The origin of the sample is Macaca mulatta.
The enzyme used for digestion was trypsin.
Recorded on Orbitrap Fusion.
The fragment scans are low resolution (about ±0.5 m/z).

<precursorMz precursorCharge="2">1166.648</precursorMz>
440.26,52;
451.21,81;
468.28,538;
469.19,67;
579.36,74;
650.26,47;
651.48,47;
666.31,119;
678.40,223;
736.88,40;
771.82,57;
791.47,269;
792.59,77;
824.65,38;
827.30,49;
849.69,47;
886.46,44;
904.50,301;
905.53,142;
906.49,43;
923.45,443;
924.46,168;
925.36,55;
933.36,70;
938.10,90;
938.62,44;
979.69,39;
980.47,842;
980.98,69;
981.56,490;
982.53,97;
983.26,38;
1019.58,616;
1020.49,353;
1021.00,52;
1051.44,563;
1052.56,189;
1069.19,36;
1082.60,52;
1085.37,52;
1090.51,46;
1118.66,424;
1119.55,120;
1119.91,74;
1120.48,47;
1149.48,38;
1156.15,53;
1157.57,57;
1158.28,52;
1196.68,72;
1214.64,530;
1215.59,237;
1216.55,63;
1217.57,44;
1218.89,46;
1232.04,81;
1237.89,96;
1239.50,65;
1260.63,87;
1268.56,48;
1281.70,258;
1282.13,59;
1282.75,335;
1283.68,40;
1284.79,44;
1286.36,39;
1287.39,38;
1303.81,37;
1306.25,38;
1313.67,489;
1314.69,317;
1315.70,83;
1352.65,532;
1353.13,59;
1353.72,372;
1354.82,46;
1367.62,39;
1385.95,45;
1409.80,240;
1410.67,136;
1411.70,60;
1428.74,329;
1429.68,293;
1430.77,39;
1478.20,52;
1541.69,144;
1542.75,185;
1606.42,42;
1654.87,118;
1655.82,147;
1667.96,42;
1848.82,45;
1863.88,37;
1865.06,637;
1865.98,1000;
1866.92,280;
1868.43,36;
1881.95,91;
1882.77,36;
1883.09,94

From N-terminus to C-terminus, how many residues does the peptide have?
Length: 15 residues.

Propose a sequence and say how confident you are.
[TMTpro]-YPLLLDVYAGPC[Carbamidomethyl]SQK[TMTpro]
Estimated confidence: secure

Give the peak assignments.
451.21: y1 +K[TMTpro]
579.36: y2 +Q
666.31: y3 +S
923.45: y5 +PC[Carbamidomethyl]
980.47: y6 +G
1051.44: y7 +A
1214.64: y8 +Y
1313.67: y9 +V
1428.74: y10 +D
1541.69: y11 +L
1654.87: y12 +L
1865.06: y14 +PL
468.28: b1 +[TMTpro]-Y
678.40: b3 +PL
791.47: b4 +L
904.50: b5 +L
1019.58: b6 +D
1118.66: b7 +V
1281.70: b8 +Y
1352.65: b9 +A
1409.80: b10 +G
1881.95: b14
1196.68: y8-18
886.46: b5-18
1863.88: b14-18
440.26: a1
469.19: b1 13C
792.59: b4 13C
905.53: b5 13C
924.46: y5 13C
1020.49: b6 13C
1052.56: y7 13C
1119.55: b7 13C
1215.59: y8 13C
1314.69: y9 13C
1429.68: y10 13C
1655.82: y12 13C
1882.77: b14 13C

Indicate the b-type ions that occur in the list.
b1, b3, b4, b5, b6, b7, b8, b9, b10 and b14.

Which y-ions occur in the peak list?
y1, y2, y3, y5, y6, y7, y8, y9, y10, y11, y12 and y14.

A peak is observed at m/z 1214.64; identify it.
At m/z 1214.64: y8, corresponding to the last 8 residues (YAGPCSQK), charge 1+.

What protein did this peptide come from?
Dipeptidyl peptidase 4 (DPP4, F6VRB0), residues 540 to 554; the same sequence is also encoded elsewhere (other genes: 1).